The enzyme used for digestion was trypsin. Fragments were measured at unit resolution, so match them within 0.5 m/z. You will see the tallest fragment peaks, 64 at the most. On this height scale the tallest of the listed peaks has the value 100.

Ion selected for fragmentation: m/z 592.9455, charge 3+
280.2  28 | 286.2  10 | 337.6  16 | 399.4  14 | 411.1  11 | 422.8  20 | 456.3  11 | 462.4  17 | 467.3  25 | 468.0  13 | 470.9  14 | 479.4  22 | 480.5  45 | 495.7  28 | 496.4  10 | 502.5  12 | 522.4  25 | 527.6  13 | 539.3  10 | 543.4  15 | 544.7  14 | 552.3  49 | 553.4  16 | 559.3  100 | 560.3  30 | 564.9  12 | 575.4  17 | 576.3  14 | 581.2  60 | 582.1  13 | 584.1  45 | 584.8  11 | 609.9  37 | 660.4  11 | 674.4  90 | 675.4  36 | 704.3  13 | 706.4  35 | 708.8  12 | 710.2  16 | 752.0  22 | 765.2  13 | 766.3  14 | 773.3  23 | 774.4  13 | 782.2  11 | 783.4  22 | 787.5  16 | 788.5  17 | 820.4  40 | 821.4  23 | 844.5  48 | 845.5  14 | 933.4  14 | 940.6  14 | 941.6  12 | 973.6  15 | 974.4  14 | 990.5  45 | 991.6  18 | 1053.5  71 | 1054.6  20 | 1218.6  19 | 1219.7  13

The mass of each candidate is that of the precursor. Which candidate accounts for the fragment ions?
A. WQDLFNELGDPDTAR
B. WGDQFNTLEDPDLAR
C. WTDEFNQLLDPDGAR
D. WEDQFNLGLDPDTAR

Best fit: D
The counts of b and y ions that match are 12 for A, 2 for B, 0 for C and 15 for D.

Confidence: 0.99
Interpreted peaks:
mz,ion
280.2,y5^2+ or b4^2+
422.8,y8^2+
462.4,y4
467.3,b7^2+
479.4,y9^2+
495.7,b8^2+
543.4,b9-18^2+
552.3,b9^2+
559.3,y5 or b4
609.9,b10^2+ or y11^2+
674.4,y6
675.4,y6 13C
706.4,b5
766.3,b13^2+
787.5,y7
820.4,b6
821.4,b6 13C
844.5,y8
845.5,y8 13C
933.4,b7
940.6,y9-17
990.5,b8
991.6,b8 13C
1218.6,y11 or b10